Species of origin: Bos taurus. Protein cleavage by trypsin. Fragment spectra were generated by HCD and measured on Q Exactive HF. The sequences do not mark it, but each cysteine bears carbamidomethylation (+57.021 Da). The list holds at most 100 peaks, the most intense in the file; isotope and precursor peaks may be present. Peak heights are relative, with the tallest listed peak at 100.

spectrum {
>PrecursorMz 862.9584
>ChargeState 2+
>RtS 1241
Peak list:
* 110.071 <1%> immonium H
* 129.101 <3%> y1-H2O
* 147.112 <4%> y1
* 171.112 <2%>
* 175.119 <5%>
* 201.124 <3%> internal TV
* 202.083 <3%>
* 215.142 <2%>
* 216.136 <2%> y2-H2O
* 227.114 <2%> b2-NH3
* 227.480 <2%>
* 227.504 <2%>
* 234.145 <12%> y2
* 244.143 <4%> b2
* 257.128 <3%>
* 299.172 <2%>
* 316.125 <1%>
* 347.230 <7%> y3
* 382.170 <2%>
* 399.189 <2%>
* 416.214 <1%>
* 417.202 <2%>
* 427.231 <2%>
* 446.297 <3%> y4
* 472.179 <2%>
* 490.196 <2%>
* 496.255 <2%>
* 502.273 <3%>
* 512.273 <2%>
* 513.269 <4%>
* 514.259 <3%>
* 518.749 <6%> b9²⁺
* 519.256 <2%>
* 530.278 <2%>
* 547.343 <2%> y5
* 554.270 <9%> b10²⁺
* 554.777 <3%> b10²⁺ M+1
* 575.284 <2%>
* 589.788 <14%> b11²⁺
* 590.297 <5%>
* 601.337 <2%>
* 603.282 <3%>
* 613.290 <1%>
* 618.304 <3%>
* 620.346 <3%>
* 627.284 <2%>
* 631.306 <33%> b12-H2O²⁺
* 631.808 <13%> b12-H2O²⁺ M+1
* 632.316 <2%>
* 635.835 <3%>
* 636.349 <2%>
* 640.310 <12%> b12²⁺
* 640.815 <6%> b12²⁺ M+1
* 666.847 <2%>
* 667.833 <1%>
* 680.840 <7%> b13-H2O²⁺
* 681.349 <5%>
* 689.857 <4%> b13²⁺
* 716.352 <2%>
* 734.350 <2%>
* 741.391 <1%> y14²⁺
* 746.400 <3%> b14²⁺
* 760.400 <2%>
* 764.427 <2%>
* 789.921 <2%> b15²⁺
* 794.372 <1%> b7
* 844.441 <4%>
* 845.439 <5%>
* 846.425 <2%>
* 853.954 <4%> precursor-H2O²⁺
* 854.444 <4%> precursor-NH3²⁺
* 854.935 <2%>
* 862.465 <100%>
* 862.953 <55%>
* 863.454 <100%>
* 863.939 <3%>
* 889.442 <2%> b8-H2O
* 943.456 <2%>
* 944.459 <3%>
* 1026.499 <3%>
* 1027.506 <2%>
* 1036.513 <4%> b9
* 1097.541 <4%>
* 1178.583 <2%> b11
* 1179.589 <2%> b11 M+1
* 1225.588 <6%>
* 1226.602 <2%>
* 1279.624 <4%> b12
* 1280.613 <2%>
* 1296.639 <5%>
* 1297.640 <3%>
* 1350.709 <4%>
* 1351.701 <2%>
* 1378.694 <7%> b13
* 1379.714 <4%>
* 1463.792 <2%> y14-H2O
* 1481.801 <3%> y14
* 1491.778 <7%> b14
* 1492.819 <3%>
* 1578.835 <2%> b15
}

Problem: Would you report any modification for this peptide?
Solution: No, there is none to report.

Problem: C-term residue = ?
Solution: The residue is lysine (K).

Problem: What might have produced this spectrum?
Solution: SRPVGHCLEAATVLSK - 99%

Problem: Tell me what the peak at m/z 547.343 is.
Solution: m/z 547.343 represents y5, namely the last 5 residues (TVLSK), charge 1+.